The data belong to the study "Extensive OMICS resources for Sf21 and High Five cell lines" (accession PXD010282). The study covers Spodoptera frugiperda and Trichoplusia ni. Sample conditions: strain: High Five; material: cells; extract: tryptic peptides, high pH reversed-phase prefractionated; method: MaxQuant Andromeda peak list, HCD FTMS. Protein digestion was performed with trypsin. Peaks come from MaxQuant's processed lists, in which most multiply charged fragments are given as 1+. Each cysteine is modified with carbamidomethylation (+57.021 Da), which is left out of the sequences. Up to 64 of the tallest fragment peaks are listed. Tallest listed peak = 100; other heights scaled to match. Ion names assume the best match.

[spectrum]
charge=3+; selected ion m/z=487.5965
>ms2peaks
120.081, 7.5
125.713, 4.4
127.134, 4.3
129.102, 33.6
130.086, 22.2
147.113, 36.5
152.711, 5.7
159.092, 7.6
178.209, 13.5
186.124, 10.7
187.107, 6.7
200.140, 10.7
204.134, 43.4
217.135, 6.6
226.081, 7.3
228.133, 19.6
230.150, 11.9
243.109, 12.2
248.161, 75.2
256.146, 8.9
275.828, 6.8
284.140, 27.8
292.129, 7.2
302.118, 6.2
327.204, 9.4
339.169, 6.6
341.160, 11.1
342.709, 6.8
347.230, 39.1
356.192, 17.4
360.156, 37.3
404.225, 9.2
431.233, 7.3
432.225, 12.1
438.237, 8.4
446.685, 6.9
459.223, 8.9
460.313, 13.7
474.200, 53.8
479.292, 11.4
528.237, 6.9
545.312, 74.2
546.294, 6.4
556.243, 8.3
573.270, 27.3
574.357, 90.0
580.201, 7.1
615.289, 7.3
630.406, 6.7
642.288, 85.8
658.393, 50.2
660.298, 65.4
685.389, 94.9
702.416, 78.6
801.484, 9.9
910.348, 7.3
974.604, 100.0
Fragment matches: y1 at 147.113, y2 at 248.161, y3 at 347.230, y4 at 460.313, y5 at 574.357, y6 at 702.416, y7 at 801.484, b4 at 474.200, b5 at 573.270, b6 at 660.298, y1-H2O at 129.102, y1-NH3 at 130.086, y2-H2O at 230.150, y6-NH3 at 685.389, y6-H2O++ at 342.709, b3-H2O at 341.160, b5-NH3 at 556.243, b6-H2O at 642.288, internal VS at 187.107, internal VQ-CO at 200.140, internal VQ at 228.133, internal QN at 243.109, internal NLV at 327.204, internal QNL at 356.192, internal PFD at 360.156, internal PFDV at 459.223, immonium F at 120.081
Peptide: NPFDVSVQNLVTK
Match probability: 99%
Modifications: none; Error: +0.4 ppm; Share of listed intensity explained: 65%; Cleavages seen: 9 of 12; Protein match: Stress-induced-phosphoprotein 1 (LOC113497453, A0A7E5VWU5); Taxon: Trichoplusia ni; Measured neutral mass: 1459.768 Da; Order taken from the database: N1-D4